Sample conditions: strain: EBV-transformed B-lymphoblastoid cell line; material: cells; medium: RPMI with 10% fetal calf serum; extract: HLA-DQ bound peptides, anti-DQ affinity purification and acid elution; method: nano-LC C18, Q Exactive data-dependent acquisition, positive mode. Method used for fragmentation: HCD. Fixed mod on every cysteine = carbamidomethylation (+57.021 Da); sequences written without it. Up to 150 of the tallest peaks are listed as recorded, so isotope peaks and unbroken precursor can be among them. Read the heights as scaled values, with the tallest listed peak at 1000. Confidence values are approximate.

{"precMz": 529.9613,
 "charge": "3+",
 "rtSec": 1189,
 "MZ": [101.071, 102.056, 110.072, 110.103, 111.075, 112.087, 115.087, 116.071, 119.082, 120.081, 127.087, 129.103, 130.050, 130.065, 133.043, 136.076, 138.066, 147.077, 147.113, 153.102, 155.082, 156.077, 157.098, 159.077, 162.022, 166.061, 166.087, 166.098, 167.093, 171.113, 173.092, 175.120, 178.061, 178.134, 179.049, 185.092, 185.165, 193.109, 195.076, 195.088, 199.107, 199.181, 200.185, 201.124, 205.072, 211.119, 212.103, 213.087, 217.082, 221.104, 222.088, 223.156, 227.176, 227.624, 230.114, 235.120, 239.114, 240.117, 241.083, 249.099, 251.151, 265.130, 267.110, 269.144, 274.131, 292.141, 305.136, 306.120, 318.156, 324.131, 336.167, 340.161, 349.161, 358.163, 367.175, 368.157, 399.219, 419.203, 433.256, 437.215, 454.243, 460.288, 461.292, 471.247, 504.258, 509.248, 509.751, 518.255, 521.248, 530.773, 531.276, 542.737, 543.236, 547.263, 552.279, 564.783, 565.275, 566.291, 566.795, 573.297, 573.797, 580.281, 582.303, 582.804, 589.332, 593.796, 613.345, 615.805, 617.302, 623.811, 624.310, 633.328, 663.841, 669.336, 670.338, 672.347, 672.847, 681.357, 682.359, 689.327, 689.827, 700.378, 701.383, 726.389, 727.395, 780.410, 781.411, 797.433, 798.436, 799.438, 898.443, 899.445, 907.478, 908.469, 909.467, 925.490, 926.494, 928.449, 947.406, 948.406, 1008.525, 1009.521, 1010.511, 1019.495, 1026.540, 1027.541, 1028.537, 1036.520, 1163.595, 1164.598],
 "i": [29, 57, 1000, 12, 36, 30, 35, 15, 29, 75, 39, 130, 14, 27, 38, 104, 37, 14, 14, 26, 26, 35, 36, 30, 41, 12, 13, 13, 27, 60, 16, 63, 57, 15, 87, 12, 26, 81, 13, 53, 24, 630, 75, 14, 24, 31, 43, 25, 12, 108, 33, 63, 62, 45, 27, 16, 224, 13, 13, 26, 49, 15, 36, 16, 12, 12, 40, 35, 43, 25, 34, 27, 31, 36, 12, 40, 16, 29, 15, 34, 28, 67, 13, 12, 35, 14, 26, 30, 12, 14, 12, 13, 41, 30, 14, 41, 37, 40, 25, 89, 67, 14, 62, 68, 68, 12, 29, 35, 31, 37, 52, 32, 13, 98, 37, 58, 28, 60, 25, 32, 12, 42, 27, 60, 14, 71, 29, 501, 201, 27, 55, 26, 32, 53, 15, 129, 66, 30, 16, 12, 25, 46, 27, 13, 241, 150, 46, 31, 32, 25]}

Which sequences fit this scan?
LIPTHTQPSYRFK (very strong)

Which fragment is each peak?
101.071 = immonium Q | 110.072 = immonium H | 111.075 = immonium H isotope | 112.087 = immonium R-NH3 | 120.081 = immonium F | 129.103 = y1-H2O+ | 136.076 = immonium Y | 147.113 = y1+ | 157.098 = PS-CO internal | 171.113 = PT-CO internal | 185.092 = PS internal | 199.107 = PT internal | 199.181 = a2+ | 200.185 = a2+ isotope | 211.119 = TH-CO internal | 212.103 = TQ-H2O internal | 221.104 = TH-H2O internal | 227.176 = b2+ | 230.114 = TQ internal | 239.114 = TH internal | 240.117 = TH internal isotope | 318.156 = PTH-H2O internal | 336.167 = PTH internal | 340.161 = THT internal | 349.161 = HTQ-H2O internal | 367.175 = HTQ internal | 399.219 = y6++ | 433.256 = y3-NH3+ | 437.215 = PTHT internal | 454.243 = y7-H2O++ | 504.258 = PSYR internal | 565.275 = PTHTQ internal | 573.297 = y9-H2O++ | 573.797 = y9-H2O++ isotope | 582.303 = y9++ | 582.804 = y9++ isotope | 613.345 = y4+ | 624.310 = y10-NH3++ | 672.347 = y11-H2O++ | 672.847 = y11-H2O++ isotope | 681.357 = y11++ | 700.378 = y5+ | 701.383 = y5+ isotope | 780.410 = y6-NH3+ | 781.411 = y6-NH3+ isotope | 797.433 = y6+ | 798.436 = y6+ isotope | 799.438 = y6+ 2nd isotope | 907.478 = y7-H2O+ | 908.469 = y7-NH3+ | 909.467 = y7-NH3+ isotope | 925.490 = y7+ | 926.494 = y7+ isotope | 1008.525 = y8-H2O+ | 1009.521 = y8-NH3+ | 1026.540 = y8+ | 1027.541 = y8+ isotope | 1028.537 = y8+ 2nd isotope | 1163.595 = y9+ | 1164.598 = y9+ isotope

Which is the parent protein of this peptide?
Low affinity immunoglobulin gamma Fc region receptor II-a (FCGR2A, P12318), residues 81 to 93 (not unique: other genes encoding it, 2).

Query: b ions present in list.
b2.